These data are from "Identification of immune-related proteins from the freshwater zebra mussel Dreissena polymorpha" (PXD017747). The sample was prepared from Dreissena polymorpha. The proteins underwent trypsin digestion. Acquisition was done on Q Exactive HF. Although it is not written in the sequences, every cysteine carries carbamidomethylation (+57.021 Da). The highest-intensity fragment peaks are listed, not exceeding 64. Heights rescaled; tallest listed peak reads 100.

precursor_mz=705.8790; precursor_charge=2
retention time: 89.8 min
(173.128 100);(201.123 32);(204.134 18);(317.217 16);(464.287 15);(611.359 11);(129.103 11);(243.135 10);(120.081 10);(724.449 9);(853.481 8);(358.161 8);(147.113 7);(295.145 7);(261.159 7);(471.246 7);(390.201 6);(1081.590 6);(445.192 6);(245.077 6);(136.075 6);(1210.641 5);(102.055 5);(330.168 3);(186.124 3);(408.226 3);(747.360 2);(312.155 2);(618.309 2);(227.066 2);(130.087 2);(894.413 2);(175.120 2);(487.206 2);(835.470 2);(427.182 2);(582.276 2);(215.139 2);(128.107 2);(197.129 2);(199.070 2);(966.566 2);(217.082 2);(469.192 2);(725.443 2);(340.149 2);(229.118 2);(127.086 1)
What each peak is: 102.06 (imm. E) | 120.08 (imm. F) | 129.10 (y1-H2O) | 130.09 (y1-NH3) | 147.11 (y1) | 173.13 (a2) | 186.12 (y2-H2O) | 201.12 (b2) | 204.13 (y2) | 215.14 (int(LE-CO)) | 217.08 (int(ED-CO)) | 227.07 (int(ED-H2O)) | 229.12 (int(DI)) | 243.14 (int(LE)) | 245.08 (int(ED)) | 261.16 (int(LF)) | 295.15 (int(FF)) | 312.16 (b3-H2O) | 317.22 (y3) | 330.17 (b3) | 340.15 (int(LED-H2O)) | 358.16 (int(LED)) | 390.20 (int(ELF)) | 408.23 (int(LFF)) | 427.18 (b4-H2O) | 445.19 (b4) | 464.29 (y4) | 471.25 (int(LEDI)) | 487.21 (int(EDIE)) | 611.36 (y5) | 835.47 (y7-H2O) | 853.48 (y7) | 966.57 (y8) | 1081.59 (y9) | 1210.64 (y10)
Ranking:
* SLEDIELFFLGK (confident, 99%)
Formula: C67H103N13O20 | Calculated monoisotopic mass: 1409.7442 Da | Error: -0.6 ppm | Source protein: Major facilitator superfamily (MFS) profile domain-containing protein (DPMN_067262, A0A9D3YXN9)